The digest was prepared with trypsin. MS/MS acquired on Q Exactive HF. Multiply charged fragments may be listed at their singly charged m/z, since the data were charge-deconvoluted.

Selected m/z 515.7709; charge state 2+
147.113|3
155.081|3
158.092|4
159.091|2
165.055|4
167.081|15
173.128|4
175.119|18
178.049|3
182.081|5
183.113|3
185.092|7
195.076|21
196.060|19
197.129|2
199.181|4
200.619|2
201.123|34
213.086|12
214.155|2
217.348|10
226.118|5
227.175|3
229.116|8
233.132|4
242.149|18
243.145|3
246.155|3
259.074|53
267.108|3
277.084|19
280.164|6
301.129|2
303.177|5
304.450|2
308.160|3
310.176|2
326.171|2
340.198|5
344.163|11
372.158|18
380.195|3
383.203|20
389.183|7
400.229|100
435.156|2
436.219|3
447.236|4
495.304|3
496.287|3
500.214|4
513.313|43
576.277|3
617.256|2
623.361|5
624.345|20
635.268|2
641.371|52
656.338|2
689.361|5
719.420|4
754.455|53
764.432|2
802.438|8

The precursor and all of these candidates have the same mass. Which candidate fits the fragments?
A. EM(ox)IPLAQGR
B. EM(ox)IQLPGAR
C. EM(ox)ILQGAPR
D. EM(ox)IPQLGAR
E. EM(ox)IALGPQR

B, that is, EM(ox)IQLPGAR. Matched b and y ions stand at 4 for A, 9 for B, 6 for C, 6 for D and 6 for E.

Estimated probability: 99%
Peak identities:
155.08 → int(PG)
158.09 → y1-NH3
175.12 → y1
200.62 → y4++
213.09 → b2-CH4SO
214.16 → int(IQ-CO)
226.12 → int(PGA)
242.15 → int(IQ)
246.16 → y2
259.07 → b2-H2O
277.08 → b2
303.18 → y3
326.17 → b3-CH4SO
372.16 → b3-H2O
383.20 → y4-NH3
389.18 → int(M(ox)IQ)
400.23 → y4
496.29 → y5-NH3
500.21 → b4-H2O
513.31 → y5
624.35 → y6-NH3
641.37 → y6
754.46 → y7